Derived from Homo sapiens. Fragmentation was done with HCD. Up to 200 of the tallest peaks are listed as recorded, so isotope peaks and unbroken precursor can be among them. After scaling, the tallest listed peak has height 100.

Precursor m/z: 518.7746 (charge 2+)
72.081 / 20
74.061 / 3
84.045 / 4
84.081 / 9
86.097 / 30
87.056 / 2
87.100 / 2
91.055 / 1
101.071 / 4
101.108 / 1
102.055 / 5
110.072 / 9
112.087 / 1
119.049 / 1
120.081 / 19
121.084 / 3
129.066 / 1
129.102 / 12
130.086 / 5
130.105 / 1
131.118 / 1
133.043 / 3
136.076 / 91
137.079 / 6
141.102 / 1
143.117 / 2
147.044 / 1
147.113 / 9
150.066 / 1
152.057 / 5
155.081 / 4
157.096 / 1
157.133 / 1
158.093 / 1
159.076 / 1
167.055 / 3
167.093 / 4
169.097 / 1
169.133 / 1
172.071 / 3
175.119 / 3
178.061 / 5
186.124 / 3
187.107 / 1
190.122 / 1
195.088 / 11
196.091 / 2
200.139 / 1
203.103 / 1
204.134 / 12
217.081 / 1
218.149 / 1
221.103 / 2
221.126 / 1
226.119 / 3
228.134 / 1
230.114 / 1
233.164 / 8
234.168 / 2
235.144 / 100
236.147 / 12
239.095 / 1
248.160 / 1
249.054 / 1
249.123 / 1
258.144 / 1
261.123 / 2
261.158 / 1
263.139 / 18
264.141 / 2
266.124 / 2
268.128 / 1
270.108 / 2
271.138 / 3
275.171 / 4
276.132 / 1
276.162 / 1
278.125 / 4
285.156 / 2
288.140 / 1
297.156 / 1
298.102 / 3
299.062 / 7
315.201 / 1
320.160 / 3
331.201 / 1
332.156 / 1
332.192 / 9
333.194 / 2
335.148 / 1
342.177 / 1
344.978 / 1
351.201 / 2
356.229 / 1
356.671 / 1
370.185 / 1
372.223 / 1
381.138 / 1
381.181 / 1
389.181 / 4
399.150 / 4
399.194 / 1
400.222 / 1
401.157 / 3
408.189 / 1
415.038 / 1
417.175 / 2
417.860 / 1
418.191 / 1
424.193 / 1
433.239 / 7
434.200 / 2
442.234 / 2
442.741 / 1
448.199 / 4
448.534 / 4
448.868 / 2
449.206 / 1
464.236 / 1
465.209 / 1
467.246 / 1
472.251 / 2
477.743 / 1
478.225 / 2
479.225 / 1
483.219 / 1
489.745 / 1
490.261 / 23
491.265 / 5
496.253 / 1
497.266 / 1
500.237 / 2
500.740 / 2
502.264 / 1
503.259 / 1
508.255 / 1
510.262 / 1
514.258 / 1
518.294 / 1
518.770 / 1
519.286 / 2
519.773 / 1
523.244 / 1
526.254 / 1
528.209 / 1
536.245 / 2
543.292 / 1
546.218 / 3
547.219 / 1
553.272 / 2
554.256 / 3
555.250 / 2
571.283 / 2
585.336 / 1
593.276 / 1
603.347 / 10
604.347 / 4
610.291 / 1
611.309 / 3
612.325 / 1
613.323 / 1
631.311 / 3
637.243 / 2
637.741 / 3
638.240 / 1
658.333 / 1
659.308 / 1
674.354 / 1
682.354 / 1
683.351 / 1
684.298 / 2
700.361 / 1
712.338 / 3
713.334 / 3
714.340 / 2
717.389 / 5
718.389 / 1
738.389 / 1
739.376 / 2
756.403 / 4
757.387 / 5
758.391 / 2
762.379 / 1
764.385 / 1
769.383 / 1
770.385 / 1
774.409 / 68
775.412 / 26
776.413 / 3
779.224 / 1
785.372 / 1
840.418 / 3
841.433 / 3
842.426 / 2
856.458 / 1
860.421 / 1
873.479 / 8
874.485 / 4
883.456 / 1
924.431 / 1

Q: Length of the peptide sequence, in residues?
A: It has 11 residues.

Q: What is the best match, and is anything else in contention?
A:
- YVGNLGTGAGK 99%

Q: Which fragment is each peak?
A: 72.08 (imm V), 74.06 (imm T), 84.08 (imm K-NH3), 86.10 (imm L/I), 87.06 (imm N), 87.10 (imm L/I iso1), 101.07 (GA-CO internal), 101.11 (imm K), 129.07 (GA internal), 129.10 (y1-H2O+), 130.09 (y1-NH3+), 130.11 (y1-H2O+ iso1), 136.08 (imm Y), 137.08 (imm Y iso1), 147.11 (y1+), 157.10 (VG internal), 159.08 (GT internal), 172.07 (GN internal), 186.12 (y2-H2O+), 187.11 (y2-NH3+), 200.14 (NL-CO internal), 204.13 (y2+), 228.13 (NL internal), 230.11 (TGA internal), 235.14 (a2+), 236.15 (a2+ iso1), 258.14 (y3-NH3+), 263.14 (b2+), 264.14 (b2+ iso1), 271.14 (VGN internal), 275.17 (y3+), 285.16 (GNL internal), 320.16 (b3+), 332.19 (y4+), 333.19 (y4+ iso1), 342.18 (GNLG internal), 417.18 (b4-NH3+), 433.24 (y5+), 434.20 (b4+), 472.25 (y6-H2O+), 490.26 (y6+), 491.27 (y6+ iso1), 510.26 (precursor-NH3++), 585.34 (y7-H2O+), 603.35 (y7+), 604.35 (y7+ iso1), 700.36 (y8-NH3+), 717.39 (y8+), 718.39 (y8+ iso1), 756.40 (y9-H2O+), 757.39 (y9-NH3+), 758.39 (y9-NH3+ iso1), 762.38 (b8+), 774.41 (y9+), 775.41 (y9+ iso1), 776.41 (y9+ iso2), 856.46 (y10-NH3+), 873.48 (y10+), 874.49 (y10+ iso1)

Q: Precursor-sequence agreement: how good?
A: Compared with the calculated m/z (518.7747), the error amounts to -0.3 ppm.

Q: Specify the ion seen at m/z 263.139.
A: Ion: b2+. m/z: 263.139. Corresponds to the first 2 residues (YV), charge 1+.

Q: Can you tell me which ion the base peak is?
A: The signal at m/z 235.144 is annotated a2+: the first 2 residues (YV), charge 1+, minus CO.